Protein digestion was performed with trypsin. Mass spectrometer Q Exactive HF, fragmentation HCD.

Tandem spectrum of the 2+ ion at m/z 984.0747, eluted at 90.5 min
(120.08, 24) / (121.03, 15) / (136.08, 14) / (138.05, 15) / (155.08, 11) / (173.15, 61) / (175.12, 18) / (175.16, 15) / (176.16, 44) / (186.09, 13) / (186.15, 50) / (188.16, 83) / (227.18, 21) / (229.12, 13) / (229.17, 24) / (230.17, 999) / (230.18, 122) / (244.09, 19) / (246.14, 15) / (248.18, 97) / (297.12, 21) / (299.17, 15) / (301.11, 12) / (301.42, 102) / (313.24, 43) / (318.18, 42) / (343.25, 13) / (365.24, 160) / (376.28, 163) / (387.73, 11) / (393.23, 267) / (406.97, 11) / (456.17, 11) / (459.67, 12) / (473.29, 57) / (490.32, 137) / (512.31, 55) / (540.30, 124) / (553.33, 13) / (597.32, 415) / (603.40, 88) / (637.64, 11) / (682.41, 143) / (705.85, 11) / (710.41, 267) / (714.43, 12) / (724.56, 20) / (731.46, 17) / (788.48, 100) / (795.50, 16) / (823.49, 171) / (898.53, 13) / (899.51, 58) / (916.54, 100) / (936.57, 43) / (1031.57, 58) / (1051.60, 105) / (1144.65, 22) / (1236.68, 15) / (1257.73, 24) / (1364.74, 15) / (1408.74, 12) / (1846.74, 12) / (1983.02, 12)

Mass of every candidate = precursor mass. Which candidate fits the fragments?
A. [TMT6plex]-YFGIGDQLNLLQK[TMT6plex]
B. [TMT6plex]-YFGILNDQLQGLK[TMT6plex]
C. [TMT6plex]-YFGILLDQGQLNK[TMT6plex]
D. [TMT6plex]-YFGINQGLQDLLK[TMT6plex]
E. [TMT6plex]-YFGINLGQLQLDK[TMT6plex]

C

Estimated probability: 99%
Fragment assignments:
- 120.08: immonium F
- 136.08: immonium Y
- 186.09: int. QG
- 227.18: int. IL
- 229.12: int. LD
- 230.17: cleaved tag
- 244.09: int. DQ
- 299.17: int. GQL
- 301.11: int. DQG
- 318.18: int. FGI
- 365.24: a1
- 376.28: y1
- 393.23: b1
- 473.29: y2-NH3
- 490.32: y2
- 512.31: a2
- 540.30: b2
- 597.32: b3
- 603.40: y3
- 682.41: a4
- 710.41: b4
- 731.46: y4
- 788.48: y5
- 795.50: a5
- 823.49: b5
- 899.51: y6-NH3
- 916.54: y6
- 936.57: b6
- 1031.57: y7
- 1051.60: b7
- 1144.65: y8
- 1236.68: b9
- 1257.73: y9
- 1364.74: b10